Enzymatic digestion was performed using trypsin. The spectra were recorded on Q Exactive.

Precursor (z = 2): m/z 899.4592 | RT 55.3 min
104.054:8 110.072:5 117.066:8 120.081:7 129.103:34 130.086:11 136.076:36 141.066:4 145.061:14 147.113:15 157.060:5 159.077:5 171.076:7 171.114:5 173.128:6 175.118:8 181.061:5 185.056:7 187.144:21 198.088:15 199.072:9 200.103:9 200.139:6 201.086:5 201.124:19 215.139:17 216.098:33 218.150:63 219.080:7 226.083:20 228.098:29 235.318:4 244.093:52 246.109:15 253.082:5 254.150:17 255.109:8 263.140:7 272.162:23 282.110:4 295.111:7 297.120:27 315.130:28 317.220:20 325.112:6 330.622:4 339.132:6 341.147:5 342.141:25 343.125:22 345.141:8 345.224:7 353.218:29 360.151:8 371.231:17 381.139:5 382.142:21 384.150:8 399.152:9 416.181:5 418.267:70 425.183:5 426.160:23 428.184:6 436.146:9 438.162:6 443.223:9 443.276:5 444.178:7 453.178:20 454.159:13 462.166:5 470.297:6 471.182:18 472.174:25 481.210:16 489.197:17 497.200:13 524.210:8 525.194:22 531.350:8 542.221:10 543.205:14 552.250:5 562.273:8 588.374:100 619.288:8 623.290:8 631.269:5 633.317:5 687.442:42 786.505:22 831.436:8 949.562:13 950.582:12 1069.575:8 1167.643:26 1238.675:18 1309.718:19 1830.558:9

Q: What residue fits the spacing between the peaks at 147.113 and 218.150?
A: The gap equals 71.037 and corresponds to alanine (A), which has a residue mass of 71.037.

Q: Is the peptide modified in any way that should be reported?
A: Nope.

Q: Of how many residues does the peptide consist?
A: It has 18 residues.

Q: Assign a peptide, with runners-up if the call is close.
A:
1) SGTNEAASMYVVGITVAK | high

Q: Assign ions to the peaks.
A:
| m/z | ion |
|---|---|
| 147.11 | y1 |
| 218.15 | y2 |
| 317.22 | y3 |
| 418.27 | y4 |
| 531.35 | y5 |
| 588.37 | y6 |
| 687.44 | y7 |
| 786.51 | y8 |
| 949.56 | y9 |
| 1167.64 | y11 |
| 1238.68 | y12 |
| 1309.72 | y13 |
| 145.06 | b2 |
| 246.11 | b3 |
| 360.15 | b4 |
| 489.20 | b5 |
| 631.27 | b7 |
| 129.10 | y1-H2O |
| 130.09 | y1-NH3 |
| 200.14 | y2-H2O |
| 201.12 | y2-NH3 |
| 228.10 | b3-H2O |
| 342.14 | b4-H2O |
| 343.13 | b4-NH3 |
| 471.18 | b5-H2O |
| 472.17 | b5-NH3 |
| 542.22 | b6-H2O |
| 543.21 | b6-NH3 |
| 117.07 | a2 |
| 141.07 | internal-GT-H2O |
| 159.08 | internal-GT |
| 171.11 | internal-GI |
| 187.14 | internal-IT-CO |
| 198.09 | internal-TN-H2O |
| 201.09 | internal-EA |
| 215.14 | internal-IT |
| 216.10 | internal-TN |
| 219.08 | internal-SM |
| 226.08 | internal-NE-H2O |
| 244.09 | internal-NE |
| 254.15 | internal-GIT-H2O |
| 263.14 | internal-YV |
| 272.16 | internal-GIT |
| 295.11 | internal-MY |
| 297.12 | internal-NEA-H2O |
| 315.13 | internal-NEA |
| 345.14 | internal-TNE |
| 371.23 | internal-VGIT |
| 382.14 | internal-SMY |
| 416.18 | internal-TNEA |
| 453.18 | internal-ASMY |
| 481.21 | internal-SMYV |
| 104.05 | imm. M |
| 136.08 | imm. Y |

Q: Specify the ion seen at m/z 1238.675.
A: Ion y12 is the peak at m/z 1238.675: the last 12 residues (ASMYVVGITVAK), charge 1+.

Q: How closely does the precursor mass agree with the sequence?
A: Error +3.3 ppm vs. calculated m/z 899.4562.